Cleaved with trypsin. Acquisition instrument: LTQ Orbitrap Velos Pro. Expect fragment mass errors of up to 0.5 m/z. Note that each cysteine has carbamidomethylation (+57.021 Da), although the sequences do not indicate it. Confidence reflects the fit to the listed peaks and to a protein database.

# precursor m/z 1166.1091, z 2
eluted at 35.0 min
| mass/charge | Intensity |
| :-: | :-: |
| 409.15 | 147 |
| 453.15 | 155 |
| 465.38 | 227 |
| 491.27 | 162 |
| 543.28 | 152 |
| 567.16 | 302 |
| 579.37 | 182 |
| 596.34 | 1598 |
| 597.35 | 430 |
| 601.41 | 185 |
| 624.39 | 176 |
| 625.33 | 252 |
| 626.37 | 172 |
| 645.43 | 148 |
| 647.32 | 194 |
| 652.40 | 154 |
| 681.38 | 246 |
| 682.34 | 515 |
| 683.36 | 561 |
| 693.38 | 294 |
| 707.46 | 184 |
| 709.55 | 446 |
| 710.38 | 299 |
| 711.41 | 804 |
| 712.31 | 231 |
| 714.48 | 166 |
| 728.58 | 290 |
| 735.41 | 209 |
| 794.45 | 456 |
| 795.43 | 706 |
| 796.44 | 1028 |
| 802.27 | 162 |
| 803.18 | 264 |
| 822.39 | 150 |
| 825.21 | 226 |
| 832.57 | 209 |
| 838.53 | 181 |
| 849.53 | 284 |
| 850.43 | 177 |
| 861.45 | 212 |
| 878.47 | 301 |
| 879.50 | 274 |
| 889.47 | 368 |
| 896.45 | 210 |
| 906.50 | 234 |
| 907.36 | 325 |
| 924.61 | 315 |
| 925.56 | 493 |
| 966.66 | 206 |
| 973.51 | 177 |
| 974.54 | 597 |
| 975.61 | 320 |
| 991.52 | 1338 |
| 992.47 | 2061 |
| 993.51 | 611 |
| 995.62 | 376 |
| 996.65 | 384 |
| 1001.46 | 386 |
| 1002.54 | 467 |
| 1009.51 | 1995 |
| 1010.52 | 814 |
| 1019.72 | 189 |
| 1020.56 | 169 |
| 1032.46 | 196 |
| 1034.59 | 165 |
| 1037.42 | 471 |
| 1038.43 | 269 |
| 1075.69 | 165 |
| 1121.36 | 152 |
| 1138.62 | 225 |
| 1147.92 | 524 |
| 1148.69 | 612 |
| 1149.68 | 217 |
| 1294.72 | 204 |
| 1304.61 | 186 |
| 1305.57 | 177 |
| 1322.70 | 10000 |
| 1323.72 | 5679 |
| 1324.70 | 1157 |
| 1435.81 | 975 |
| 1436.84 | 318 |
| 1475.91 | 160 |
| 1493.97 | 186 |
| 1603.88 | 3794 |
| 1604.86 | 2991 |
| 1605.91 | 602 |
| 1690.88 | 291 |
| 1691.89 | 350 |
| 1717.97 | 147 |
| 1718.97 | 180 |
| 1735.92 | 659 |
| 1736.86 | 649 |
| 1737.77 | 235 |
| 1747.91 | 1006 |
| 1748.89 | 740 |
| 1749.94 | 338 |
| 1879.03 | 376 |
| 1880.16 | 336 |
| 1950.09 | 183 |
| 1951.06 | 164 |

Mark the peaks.
596.34 (y5), 1037.42 (y9), 1138.62 (y10), 1322.70 (y12), 1435.81 (y13), 1603.88 (y15), 1690.88 (y16), 1747.91 (y17), 1879.03 (y18), 896.45 (b10), 1009.51 (b11), 1294.72 (b14), 1735.92 (b18), 567.16 (b6-NH3), 711.41 (b8-NH3), 878.47 (b10-H2O), 991.52 (b11-H2O), 992.47 (b11-NH3), 597.35 (y5+i), 712.31 (b8-NH3+i), 993.51 (b11-NH3+i), 1010.52 (b11+i), 1038.43 (y9+i), 1323.72 (y12+i), 1436.84 (y13+i), 1604.86 (y15+i), 1691.89 (y16+i), 1736.86 (b18+i), 1748.89 (y17+i), 1880.16 (y18+i)

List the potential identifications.
GPLNAMGSPAIPSTAQEIPNPLR [confident, 99%]